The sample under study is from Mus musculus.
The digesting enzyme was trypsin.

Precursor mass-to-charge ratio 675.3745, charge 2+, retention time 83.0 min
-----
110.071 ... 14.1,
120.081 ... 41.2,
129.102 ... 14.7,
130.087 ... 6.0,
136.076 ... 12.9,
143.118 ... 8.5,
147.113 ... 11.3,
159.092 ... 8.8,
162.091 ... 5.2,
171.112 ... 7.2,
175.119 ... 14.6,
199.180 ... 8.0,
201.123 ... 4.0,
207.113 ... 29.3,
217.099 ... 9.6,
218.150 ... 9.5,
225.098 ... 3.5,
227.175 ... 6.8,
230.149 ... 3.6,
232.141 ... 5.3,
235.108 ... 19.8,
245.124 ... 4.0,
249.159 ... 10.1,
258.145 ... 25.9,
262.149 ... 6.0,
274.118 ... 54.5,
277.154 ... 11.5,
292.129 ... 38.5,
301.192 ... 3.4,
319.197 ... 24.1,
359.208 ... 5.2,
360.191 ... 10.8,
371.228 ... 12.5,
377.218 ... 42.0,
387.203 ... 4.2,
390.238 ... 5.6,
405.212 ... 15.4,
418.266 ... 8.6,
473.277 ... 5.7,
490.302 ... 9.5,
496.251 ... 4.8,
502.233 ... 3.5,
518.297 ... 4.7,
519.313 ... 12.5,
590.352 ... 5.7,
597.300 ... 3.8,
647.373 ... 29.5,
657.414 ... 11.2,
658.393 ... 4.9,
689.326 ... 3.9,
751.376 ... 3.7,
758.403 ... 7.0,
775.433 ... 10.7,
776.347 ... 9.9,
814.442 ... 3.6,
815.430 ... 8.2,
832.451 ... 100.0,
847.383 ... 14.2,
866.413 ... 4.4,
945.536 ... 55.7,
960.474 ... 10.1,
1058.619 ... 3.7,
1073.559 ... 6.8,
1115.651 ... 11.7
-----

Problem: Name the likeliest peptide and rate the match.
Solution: FSGLLGQGATVTAK 99%

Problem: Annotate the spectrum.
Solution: 832.451: y9, 945.536: y10, 274.118: b3-H2O, 377.218: a4, 120.081: immonium F, 292.129: b3, 647.373: y7, 207.113: a2, 258.145: internal SGL, 319.197: y3, 235.108: b2, 405.212: b4, 129.102: y1-H2O, 371.228: internal SGLL, 519.313: y5, 1115.651: y12, 147.113: y1, 775.433: y8, 217.099: b2-H2O, 218.150: y2, 490.302: a5, 418.266: y4, 143.118: internal GL-CO, 815.430: y9-NH3, 199.180: internal LL-CO, 171.112: internal GL, 758.403: y8-NH3, 227.175: internal LL, 130.087: y1-NH3, 590.352: y6, 518.297: b5, 387.203: b4-H2O, 201.123: y2-NH3, 1058.619: y11, 814.442: y9-H2O

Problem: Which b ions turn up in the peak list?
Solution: b2, b3, b4 and b5.

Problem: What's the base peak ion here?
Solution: m/z 832.451 corresponds to y9, i.e. the last 9 residues (GQGATVTAK), charge 1+.

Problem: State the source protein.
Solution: Pro-interleukin-16 (Il16, O54824), residues 877 to 890.